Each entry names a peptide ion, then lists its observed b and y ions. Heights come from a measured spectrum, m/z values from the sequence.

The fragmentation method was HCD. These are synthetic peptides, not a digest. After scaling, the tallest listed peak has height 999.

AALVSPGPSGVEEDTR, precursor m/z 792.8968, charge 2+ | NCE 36
143.081 70 b2
175.119 50 y1
256.166 539 b3
276.167 699 y2
355.234 60 b4
391.194 50 y3
442.266 40 b5
495.230 160 y9(2+)
520.236 70 y4
523.741 40 y10(2+)
572.267 180 y11(2+)
615.784 40 y12(2+)
649.279 100 y5
748.347 30 y6
805.369 150 y7
892.401 150 y8
989.453 210 y9
1046.475 370 y10
1143.528 999 y11
1230.560 440 y12
1329.628 60 y13

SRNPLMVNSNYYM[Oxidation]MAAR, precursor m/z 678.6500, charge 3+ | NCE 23
175.119 160 y1
244.140 120 b2
284.664 40 b5(2+)
298.138 120 y5(2+)
317.193 80 y3
350.184 80 b6(2+)
379.670 80 y6(2+)
399.718 80 b7(2+)
448.234 40 y4
456.740 120 b8(2+)
461.202 160 y7(2+)
500.256 280 b9(2+)
518.223 40 y8(2+)
557.277 200 b10(2+)
561.739 40 y9(2+)
568.320 400 b5
595.269 759 y5
618.760 120 y10(2+)
638.809 599 b11(2+)
668.295 80 y11(2+)
699.361 719 b6
720.340 40 b12(2+)
758.332 999 y6
798.429 480 b7
912.472 200 b8
921.396 480 y7
999.504 80 b9
1035.439 240 y8
1113.547 480 b10
1122.471 240 y9
1236.514 160 y10
1276.610 40 b11

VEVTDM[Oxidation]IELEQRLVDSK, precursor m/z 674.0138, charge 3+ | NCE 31
147.113 90 y1
229.118 999 b2
234.145 629 y2
328.187 80 b3
349.172 160 y3
429.234 10 b4
448.240 40 y4
544.309 40 y9(2+)
561.324 30 y5
608.830 90 y10(2+)
665.372 90 y11(2+)
717.425 40 y6
738.890 150 y12(2+)
796.403 200 y13(2+)
845.484 90 y7
846.927 430 y14(2+)
896.461 450 y15(2+)
960.983 100 y16(2+)
974.527 90 y8
1087.611 80 y9
1216.653 130 y10
1329.737 30 y11
1459.710 30 b12

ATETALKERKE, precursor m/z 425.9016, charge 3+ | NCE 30
148.060 30 y1
173.092 250 b2
276.155 30 y2
302.135 70 b3
345.201 60 y5(2+)
401.743 110 y6(2+)
403.182 30 b4
432.257 70 y3
437.261 180 y7(2+)
487.785 679 y8(2+)
552.306 999 y9(2+)
561.299 220 y4
602.830 899 y10(2+)
689.394 270 y5
802.478 160 y6
873.515 100 y7
974.563 70 y8

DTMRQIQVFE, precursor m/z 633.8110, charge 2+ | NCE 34
148.060 450 y1
217.082 80 b2
295.129 999 y2
316.645 60 b5(2+)
373.187 110 b6(2+)
394.197 30 y3
437.216 210 b7(2+)
486.750 70 b8(2+)
504.223 90 b4
522.256 10 y4
632.282 170 b5
745.366 240 b6
873.425 539 b7
919.500 10 y7
972.493 430 b8
1119.562 40 b9

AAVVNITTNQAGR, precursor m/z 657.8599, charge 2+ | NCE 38
143.081 230 b2
175.119 100 y1
232.140 70 y2
242.150 589 b3
303.178 80 y3
341.218 70 b4
431.236 60 y4
455.261 30 b5
545.279 130 y5
568.345 10 b6
646.327 310 y6
747.374 999 y7
860.458 360 y8
974.501 849 y9
1073.570 340 y10
1172.638 10 y11